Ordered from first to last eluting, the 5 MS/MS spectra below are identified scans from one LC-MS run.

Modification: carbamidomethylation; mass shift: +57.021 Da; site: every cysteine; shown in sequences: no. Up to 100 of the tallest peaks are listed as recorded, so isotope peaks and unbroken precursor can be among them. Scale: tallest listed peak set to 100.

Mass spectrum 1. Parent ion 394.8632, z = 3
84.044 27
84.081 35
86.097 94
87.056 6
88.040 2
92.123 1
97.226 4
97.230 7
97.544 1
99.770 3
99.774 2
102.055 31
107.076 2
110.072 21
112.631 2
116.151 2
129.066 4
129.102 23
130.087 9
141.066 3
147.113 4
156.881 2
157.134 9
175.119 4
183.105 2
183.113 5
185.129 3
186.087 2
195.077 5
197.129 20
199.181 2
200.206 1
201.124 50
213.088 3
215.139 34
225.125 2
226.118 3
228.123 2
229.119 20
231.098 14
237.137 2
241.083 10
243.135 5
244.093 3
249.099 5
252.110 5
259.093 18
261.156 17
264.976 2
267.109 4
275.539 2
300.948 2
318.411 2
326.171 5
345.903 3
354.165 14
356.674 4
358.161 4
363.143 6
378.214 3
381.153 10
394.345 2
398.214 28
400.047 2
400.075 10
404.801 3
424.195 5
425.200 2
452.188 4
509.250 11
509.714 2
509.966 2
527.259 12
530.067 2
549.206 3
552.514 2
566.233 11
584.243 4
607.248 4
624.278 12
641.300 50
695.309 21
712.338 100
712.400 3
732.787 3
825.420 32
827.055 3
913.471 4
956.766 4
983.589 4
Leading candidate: VEELANEHNK 0.99
Mods: none
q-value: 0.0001
Observed mass: 1181.568 Da
What each peak is: y6 712.338 | imm(L/I) 86.097 | y5 641.300 | a2 201.124 | imm(K-NH3) 84.081 | int. EL-CO 215.139 | y7 825.420 | imm(E) 102.055 | y3 398.214 | imm(E-H2O) 84.044 | y1-H2O 129.102 | y6-NH3 695.309 | imm(H) 110.072 | b2 229.119 | int. EE 259.093 | y2 261.156 | int. EE-CO 231.098 | y5-NH3 624.278 | y4 527.259 | y4-H2O 509.250 | int. EE-H2O 241.083 | int. NEH 381.153 | int. LA-CO 157.134 | y1-NH3 130.087 | imm(N) 87.056 | int. NEH-H2O 363.143 | int. EH-H2O 249.099 | int. EL 243.135 | int. HN 252.110 | b3 358.161 | y1 147.113 | int. EH 267.109 | y6^2 356.674 | int. ANEH 452.188 | int. NE 244.093 | int. LA 185.129 | int. AN 186.087 | int. EL-H2O 225.125

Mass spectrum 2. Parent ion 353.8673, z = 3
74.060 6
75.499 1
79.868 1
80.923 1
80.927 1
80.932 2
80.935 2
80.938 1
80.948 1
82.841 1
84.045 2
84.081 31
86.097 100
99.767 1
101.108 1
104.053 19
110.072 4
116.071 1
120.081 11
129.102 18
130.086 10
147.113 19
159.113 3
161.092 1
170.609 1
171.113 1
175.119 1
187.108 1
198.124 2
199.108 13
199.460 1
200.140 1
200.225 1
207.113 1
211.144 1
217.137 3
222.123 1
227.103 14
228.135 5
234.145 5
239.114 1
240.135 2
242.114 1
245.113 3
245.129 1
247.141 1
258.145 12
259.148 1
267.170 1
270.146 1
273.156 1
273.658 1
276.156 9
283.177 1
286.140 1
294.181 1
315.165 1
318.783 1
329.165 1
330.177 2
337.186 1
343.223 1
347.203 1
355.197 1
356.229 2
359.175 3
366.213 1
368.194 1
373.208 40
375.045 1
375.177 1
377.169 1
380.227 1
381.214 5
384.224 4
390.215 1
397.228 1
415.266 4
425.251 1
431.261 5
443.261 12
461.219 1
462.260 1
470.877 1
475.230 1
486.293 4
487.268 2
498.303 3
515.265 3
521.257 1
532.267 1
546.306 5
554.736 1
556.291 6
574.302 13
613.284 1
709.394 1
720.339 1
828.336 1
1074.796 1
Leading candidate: SKGGIMIPEK 0.99
Mods: none
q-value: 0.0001
Protein match: 10 kDa heat shock protein, mitochondrial (G4VML2)
Observed mass: 1058.580 Da
What each peak is: imm(L/I) 86.097 | y3 373.208 | imm(K-NH3) 84.081 | imm(M) 104.053 | y1 147.113 | y1-H2O 129.102 | int. PE 227.103 | b6 574.302 | b2-NH3 199.108 | y2-H2O 258.145 | b5 443.261 | y1-NH3 130.086 | y2 276.156 | y1^2 74.060 | b6-H2O 556.291 | int. GGI 228.135 | a6 546.306 | y4 486.293 | a5 415.266 | int. GGIM 359.175 | imm(E-H2O) 84.045 | b2-H2O 198.124 | int. KGGI 356.229 | b4 330.177 | y3-H2O 355.197 | y3^2 187.108 | int. GI 171.113 | y2-H2O M+1 259.148 | b5-H2O 425.251 | imm(K) 101.108 | int. IP 211.144 | b3 273.156

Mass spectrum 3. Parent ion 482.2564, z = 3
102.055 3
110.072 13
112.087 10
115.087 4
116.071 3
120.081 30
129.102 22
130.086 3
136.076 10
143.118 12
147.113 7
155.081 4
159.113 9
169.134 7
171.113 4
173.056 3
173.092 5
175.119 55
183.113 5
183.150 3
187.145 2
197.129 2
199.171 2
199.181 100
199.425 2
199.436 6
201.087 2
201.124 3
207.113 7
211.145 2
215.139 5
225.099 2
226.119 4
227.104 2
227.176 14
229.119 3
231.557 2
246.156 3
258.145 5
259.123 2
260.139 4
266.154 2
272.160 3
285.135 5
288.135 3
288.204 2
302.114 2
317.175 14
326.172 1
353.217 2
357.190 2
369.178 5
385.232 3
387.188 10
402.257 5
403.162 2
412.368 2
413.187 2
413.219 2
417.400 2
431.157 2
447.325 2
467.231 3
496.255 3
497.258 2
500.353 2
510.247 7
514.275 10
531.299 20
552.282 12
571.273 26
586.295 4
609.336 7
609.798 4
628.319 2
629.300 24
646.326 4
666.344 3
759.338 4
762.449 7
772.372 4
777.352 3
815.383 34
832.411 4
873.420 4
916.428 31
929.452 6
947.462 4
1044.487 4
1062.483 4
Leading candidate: LLDGLTWDEARR 0.99
Mods: none
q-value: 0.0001
Observed mass: 1443.747 Da
What each peak is: a2 199.181 | y1 175.119 | y6-NH3 815.383 | y7-NH3 916.428 | y5-NH3 629.300 | y4 531.299 | b2 227.176 | y9^2 552.282 | int. GL-CO 143.118 | int. DGLT 387.188 | y4-NH3 514.275 | imm(R-NH3) 112.087 | int. LT 215.139 | int. EA-CO 173.092 | y3 402.257 | int. TW-CO 260.139 | int. GL 171.113 | y10^2 609.798 | y6 832.411 | y5 646.326 | int. DG 173.056 | imm(E) 102.055 | y3-NH3 385.232 | int. LD 229.119 | y11^2 666.344 | int. TW 288.135 | int. LD-CO 201.124 | int. GLT 272.160 | y7^2 467.231 | y5-H2O 628.319 | y4^2 266.154 | int. TWD 403.162 | int. LT-H2O 197.129 | int. LT-CO 187.145 | int. EAR 357.190 | int. WDE 431.157 | int. EA 201.087 | int. WD 302.114

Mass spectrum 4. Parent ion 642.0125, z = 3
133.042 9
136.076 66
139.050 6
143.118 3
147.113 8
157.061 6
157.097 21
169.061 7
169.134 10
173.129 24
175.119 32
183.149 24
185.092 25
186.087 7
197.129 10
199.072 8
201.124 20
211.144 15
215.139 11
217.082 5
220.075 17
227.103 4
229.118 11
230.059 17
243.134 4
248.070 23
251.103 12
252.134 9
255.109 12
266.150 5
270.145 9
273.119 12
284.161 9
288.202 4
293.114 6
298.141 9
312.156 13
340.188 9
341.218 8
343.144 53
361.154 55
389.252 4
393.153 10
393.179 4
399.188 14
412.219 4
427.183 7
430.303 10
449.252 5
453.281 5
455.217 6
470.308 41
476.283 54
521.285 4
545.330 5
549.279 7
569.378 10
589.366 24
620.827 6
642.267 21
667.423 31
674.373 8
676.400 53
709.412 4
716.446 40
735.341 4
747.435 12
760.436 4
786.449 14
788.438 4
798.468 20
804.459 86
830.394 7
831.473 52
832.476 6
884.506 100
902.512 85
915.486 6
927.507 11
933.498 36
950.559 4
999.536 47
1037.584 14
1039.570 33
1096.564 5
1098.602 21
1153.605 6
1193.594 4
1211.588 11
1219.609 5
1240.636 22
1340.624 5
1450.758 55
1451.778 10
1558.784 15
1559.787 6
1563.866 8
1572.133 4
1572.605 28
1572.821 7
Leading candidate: CSLLPLSNHADFVPVVR 0.90
Mods: only the fixed ones
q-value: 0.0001
Observed mass: 1923.016 Da
What each peak is: y8-H2O 884.506 | y8 902.512 | b3 361.154 | b3-H2O 343.144 | y7 831.473 | y4 470.308 | y6 716.446 | y9 1039.570 | y1 175.119 | b2 248.070 | y11 1240.636 | a2 220.075 | b2-H2O 230.059 | y5 569.378 | a1 133.042 | y14 1563.866 | int. PLSNH 549.279 | y11^2 620.827 | y7 M+1 832.476 | y10 1153.605 | y4-NH3 453.281 | int. PLSN 412.219
Probably co-isolated: ANSLSLEDYEGASLSTLR [z=3] - b2 186.087 | b3 273.119 | y2 288.202 | y3 389.252 | y4 476.283 | y5 589.366 | y6 676.400 | y7 747.435 | y8 804.459 | b8 830.394 | y9 933.498 | y10 1096.564 | y11 1211.588

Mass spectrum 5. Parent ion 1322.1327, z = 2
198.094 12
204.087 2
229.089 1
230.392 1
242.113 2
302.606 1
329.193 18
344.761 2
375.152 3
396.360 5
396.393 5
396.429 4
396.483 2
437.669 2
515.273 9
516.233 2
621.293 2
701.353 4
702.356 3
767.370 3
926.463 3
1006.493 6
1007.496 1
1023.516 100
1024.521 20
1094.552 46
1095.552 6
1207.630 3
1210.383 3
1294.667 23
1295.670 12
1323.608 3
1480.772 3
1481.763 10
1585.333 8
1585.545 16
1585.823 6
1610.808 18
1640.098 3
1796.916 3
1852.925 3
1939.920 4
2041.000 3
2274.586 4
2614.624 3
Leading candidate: STADVETSGSVESVSIAPPGAWWPGR 0.90
Mods: none
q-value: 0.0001
Protein match: Agenet-like domain-containing protein (A0A3Q0KGB7)
Observed mass: 2642.251 Da
What each peak is: y9 1023.516 | y10 1094.552 | y12 1294.667 | y9 M+1 1024.521 | y3 329.193 | y12 M+1 1295.670 | y4 515.273 | y10 M+1 1095.552 | y9-NH3 1006.493 | y5 701.353 | y20 2041.000 | y14 1480.772 | y11 1207.630 | y18 1852.925 | y5 M+1 702.356 | y8 926.463 | b4 375.152 | b3-H2O 242.113 | y9-NH3 M+1 1007.496

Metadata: organism=Schistosoma mansoni. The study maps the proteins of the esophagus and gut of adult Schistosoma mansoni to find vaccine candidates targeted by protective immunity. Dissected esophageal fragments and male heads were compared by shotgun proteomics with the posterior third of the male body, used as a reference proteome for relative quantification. Sample details: material: esophageal fragment; time: adult, 45 days after mouse infection. The proteins had been digested by trypsin.